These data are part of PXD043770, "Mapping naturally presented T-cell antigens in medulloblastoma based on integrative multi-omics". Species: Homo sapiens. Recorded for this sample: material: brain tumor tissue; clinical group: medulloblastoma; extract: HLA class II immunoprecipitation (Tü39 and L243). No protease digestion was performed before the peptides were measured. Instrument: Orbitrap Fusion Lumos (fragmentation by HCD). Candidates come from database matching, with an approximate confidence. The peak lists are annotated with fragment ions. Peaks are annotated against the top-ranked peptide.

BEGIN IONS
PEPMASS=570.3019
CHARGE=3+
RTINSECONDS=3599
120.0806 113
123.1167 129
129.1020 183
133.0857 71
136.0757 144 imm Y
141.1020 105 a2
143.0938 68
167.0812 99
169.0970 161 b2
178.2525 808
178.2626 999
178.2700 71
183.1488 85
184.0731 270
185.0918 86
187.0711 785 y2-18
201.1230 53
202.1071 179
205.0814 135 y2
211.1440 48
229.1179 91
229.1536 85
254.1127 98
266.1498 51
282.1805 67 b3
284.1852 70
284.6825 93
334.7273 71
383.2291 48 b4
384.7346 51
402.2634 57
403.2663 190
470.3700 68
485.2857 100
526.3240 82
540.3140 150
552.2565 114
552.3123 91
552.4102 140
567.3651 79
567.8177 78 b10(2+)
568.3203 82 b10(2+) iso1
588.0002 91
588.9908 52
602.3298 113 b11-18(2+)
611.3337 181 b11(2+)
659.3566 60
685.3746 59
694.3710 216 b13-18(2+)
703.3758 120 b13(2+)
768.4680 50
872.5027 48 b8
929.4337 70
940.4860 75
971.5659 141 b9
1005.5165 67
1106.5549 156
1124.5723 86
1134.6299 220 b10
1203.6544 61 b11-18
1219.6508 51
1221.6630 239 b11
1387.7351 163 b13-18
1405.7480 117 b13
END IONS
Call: APITGYRIVYSPSVEG 0.99
PTMs: none; Formula: C78H121N19O24; Share of listed intensity explained: 36%; Bonds covered: 9 of 15; Neutral mass: 1707.884 Da; Order not shown by the fragments: A1-P2, G5-I8, P12-S13, E15-G16